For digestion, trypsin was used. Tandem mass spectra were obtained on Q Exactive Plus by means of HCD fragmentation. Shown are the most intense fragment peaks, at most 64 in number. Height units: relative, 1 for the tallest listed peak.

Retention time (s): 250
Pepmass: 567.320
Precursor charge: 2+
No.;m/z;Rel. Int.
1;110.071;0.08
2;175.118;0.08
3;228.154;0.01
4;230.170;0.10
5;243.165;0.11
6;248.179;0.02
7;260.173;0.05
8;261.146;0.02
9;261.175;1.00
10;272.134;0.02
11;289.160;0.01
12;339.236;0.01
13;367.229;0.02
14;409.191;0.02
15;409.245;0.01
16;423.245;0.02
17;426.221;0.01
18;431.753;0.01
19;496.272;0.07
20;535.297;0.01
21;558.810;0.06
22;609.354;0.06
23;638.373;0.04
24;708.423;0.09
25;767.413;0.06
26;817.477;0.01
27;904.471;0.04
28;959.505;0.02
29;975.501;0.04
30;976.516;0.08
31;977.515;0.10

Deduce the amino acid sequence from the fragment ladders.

Neutral precursor mass: 1132.625 Da, from m/z 567.320 at charge 2+.

y ladder as read from the C-terminus, with water plus a proton (19.018) as the base:
y1 175.118: +156.100 = R
y2 289.160: +114.042 = N
y3 426.221: +137.061 = H
y5 638.373: +212.152 = possibly L/I + V (order not shown)
y6 767.413: +129.040 = E
From the last y ion up to MH+: 366.22 = H with the terminal +229.16

b series (read from the N-terminus; start 1.007, a proton):
b1 367.229: +366.222 = H with the terminal +229.16
b2 496.272: +129.043 = E
b3 609.354: +113.082 = L/I
b4 708.423: +99.069 = V
From the last b ion to the whole peptide (MH+ - H2O): 407.20 = an unresolved gap

Answer: the peptide is (tmt)-HEIVHNR, with calculated mass 1132.630 Da. Caveat: nothing in these steps tells L from I.

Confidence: 99%
Labelled peaks: 110.071 [imm. H], 175.118 [y1], 230.170 [whole tag], 272.134 [y2-NH3], 289.160 [y2], 339.236 [a1], 367.229 [b1], 409.191 [y3-NH3], 423.245 [b5²⁺], 426.221 [y3], 496.272 [b2], 558.810 [prec-NH3²⁺], 609.354 [b3], 638.373 [y5], 708.423 [b4], 767.413 [y6]